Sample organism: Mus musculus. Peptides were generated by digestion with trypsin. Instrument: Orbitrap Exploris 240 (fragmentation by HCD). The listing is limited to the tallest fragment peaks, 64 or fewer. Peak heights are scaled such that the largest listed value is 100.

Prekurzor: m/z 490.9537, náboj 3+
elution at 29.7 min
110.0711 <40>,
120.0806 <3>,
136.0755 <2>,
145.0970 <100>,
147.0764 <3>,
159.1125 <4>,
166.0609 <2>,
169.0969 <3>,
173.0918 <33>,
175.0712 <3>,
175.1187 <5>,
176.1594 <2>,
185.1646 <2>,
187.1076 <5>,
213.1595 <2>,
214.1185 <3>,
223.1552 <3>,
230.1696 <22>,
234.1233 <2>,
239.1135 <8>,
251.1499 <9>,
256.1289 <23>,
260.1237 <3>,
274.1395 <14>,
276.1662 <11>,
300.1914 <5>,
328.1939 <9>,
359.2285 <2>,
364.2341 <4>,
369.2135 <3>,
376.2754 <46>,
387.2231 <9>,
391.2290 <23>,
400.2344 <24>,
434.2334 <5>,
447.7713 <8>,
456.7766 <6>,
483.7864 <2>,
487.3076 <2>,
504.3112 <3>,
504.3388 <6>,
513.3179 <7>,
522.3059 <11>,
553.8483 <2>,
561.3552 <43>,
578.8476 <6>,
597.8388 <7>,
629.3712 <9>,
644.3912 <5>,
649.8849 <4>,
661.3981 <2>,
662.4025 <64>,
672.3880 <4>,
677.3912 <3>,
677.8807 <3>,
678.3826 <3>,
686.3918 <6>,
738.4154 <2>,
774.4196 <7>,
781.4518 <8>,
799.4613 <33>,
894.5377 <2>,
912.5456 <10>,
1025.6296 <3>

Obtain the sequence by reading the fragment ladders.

The neutral mass is 1469.839 Da for the 3+ precursor at m/z 490.9537.

From the C-terminus, the y series, with water plus one proton (19.018) as its origin:
y1 376.2754: +357.2576 = K(+229.16)
y2 504.3388: +128.0634 = Q
y3 561.3552: +57.0164 = G
y4 662.4025: +101.0473 = T
y5 799.4613: +137.0588 = H
y6 912.5456: +113.0843 = L/I
y7 1025.6296: +113.0840 = L/I
Subtracting the last y ion from MH+: 445.22 = residues left unassigned

b series, read from the N-terminus, starting from a proton (1.007):
b2 173.0918: +172.0845 = a gap consistent with A + T
b3 260.1237: +87.0319 = S
b(n) 672.3880: +412.2643 = residues left unassigned

From b 260.1237, y 1025.6296 and the neutral mass: 186.10 = a gap consistent with S + V

What the steps support is {172.0845}S{186.10}LLHTGQK[TMT6plex]; they leave the rest open. Read L as L or I.

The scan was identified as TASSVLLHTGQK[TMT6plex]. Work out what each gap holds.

172.0845 = TA (calculated 172.085)
186.10 = SV (calculated 186.100)
Calculated mass 1469.840 Da; observed 1469.839 Da.

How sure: confident
Annotation: H immonium 110.0711; a2 145.0970; int SS-CO 147.0764; int SV-CO 159.1125; int SV-H2O 169.0969; b2 173.0918; int SS 175.0712; int VL-CO 185.1646; int SV 187.1076; int VL 213.1595; int LH-CO 223.1552; cleaved tag 230.1696; int HT 239.1135; int LH 251.1499; int SSV-H2O 256.1289; b3 260.1237; int SSV 274.1395; int SVL 300.1914; int LLH 364.2341; y1 376.2754; int SSVL 387.2231; y5-H2O^2 391.2290; y5^2 400.2344; y6-H2O^2 447.7713; y6^2 456.7766; y2-NH3 487.3076; y7-H2O^2 504.3112; y2 504.3388; y7^2 513.3179; y8-H2O^2 553.8483; y3 561.3552; y4-H2O 644.3912; y10^2 649.8849; y4 662.4025; b7 672.3880; y5-H2O 781.4518; y5 799.4613; y6-H2O 894.5377; y6 912.5456; y7 1025.6296